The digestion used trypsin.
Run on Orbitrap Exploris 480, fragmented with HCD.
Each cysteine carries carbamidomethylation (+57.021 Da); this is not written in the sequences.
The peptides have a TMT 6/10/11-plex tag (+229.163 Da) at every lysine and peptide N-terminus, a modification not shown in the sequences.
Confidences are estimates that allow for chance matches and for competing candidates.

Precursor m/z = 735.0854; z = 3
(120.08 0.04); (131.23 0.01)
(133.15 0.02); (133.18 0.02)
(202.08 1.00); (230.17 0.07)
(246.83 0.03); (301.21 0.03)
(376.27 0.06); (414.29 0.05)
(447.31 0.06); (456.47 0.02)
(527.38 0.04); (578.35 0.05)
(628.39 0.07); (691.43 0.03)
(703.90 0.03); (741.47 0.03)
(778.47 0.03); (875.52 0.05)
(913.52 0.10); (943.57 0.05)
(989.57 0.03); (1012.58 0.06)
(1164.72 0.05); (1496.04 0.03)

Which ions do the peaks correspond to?
376.27 y1
447.31 y2
578.35 y3
691.43 y4
778.47 y5
875.52 y6
989.57 y7
628.39 b4
741.47 b5
913.52 b7
1012.58 b8
230.17 tag ion

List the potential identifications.
DLGILDGVTTNPSLMAK
Certainty: secure
Competing matches: nothing close